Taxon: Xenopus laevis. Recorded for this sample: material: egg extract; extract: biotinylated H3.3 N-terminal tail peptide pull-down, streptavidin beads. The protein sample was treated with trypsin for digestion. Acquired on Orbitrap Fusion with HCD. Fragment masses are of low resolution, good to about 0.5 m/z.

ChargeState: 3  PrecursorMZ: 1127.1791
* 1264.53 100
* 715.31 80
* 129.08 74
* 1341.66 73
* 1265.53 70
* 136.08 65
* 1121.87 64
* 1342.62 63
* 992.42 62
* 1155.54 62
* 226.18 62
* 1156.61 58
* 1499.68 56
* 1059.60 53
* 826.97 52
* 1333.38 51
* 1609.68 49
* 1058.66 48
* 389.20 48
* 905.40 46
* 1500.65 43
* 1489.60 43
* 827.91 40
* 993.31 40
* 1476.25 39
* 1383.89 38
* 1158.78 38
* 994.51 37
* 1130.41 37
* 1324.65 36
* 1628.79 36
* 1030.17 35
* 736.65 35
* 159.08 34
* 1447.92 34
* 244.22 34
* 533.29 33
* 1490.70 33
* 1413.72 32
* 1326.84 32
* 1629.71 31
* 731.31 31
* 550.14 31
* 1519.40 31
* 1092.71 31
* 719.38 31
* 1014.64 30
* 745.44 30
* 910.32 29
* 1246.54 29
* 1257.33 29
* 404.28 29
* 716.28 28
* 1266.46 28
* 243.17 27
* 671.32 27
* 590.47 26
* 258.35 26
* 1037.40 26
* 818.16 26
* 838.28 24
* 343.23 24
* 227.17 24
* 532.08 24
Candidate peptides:
  KDVSGPMPDSYSPQYVESAWYSWWEKEK - 99%
Mods: none
Calculated mass: 3378.5179 Da
Explained intensity: 56%
Bonds covered: 14 of 27
Measured neutral mass: 3378.515 Da
Marked peaks: 129.08 -> y1-H2O; 136.08 -> Imm-Y; 159.08 -> Imm-W; 244.22 -> b5 2+ or b2; 343.23 -> b3; 404.28 -> y3; 533.29 -> y4; 671.32 -> y9 2+; 715.31 -> b7; 716.28 -> b7 isotope; 719.38 -> y5; 745.44 -> b14 2+; 826.97 -> b15 2+; 905.40 -> y6; 910.32 -> b9-NH3; 992.42 -> y7; 993.31 -> y7 isotope; 1058.66 -> y16 2+; 1155.54 -> y8; 1246.54 -> b12-H2O; 1264.53 -> b12; 1265.53 -> b12 isotope; 1333.38 -> y21 2+; 1341.66 -> y9; 1342.62 -> y9 isotope; 1489.60 -> b14; 1490.70 -> b14 isotope; 1499.68 -> y11; 1500.65 -> y11 isotope; 1519.40 -> y25 2+; 1628.79 -> y12; 1629.71 -> y12 isotope